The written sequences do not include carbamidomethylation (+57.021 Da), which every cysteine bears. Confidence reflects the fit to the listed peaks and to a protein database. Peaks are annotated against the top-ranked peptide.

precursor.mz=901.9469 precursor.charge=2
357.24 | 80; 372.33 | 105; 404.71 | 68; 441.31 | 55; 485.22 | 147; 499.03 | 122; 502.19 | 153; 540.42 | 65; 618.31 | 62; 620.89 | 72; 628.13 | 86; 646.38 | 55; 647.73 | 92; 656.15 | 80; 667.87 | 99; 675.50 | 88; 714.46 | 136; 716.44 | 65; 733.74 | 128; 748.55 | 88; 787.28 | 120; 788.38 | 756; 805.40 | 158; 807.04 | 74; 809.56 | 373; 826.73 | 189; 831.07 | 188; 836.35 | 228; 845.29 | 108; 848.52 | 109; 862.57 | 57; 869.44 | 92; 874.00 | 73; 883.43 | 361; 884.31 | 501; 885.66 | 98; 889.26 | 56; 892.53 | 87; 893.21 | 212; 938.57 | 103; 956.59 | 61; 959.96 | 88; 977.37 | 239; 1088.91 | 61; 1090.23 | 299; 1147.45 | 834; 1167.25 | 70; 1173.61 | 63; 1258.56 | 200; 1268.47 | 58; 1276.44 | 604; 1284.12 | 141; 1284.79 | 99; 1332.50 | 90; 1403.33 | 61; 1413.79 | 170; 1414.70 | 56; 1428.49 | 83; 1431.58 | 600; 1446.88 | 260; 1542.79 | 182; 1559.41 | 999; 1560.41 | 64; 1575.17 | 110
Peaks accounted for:
ion	m/z
y3 +QPK	372.33
y5 +VF	618.31
y7 +DD	848.52
y8 +E	977.37
y9 +L	1090.23
y10 +G	1147.45
y11 +E	1276.44
y14++ +EGI	788.38
b3 +NLE	357.24
b6 +GIE	656.15
b13	1431.58
b14 +Q	1559.41
y4-NH3	502.19
y11-H2O	1258.56
b11-H2O	1167.25
a6	628.13
b14 M+1	1560.41
Peptide call: NLEGIEGLEDDVFQPK
P(correct): 0.99
Mods: none
Calculated monoisotopic mass: 1801.8734 Da
Share of listed intensity explained: 47%
Bonds covered: 10 of 15
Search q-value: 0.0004
From protein: Ribosome hibernation promoting factor (raiA, A0A1F2PKE6)
Residues: 104-119
Taxon: Acetobacterium wieringae
Precursor neutral mass: 1801.879 Da

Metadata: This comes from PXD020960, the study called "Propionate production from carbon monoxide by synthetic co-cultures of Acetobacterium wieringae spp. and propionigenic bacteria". Organisms in this study: Acetobacterium wieringae and Anaerotignum neopropionicum DSM 3847. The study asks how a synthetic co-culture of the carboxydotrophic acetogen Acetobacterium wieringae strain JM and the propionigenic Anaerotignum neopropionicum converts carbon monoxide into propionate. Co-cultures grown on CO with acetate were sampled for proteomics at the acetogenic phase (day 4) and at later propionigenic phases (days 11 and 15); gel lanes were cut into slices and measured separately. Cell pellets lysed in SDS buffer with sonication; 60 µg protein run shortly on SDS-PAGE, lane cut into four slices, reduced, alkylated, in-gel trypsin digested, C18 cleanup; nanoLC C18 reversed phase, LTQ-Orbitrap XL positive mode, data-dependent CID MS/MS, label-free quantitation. The sample: strain: Acetobacterium wieringae strain JM + Anaerotignum neopropionicum DSM 3847; material: cell pellet; treatment: carbon monoxide with 20 mM acetate; medium: basal medium with 1 mM formate, 0.1 g/L yeast extract, 20 mM acetate, CO/N2/CO2 (50:30:20) headspace; time: day 15; extract: SDS lysate, in-gel trypsin digest; fraction: gel slice 3. Digestion enzyme: trypsin. These are CID spectra. Fragment masses are of low resolution, good to about 0.5 m/z.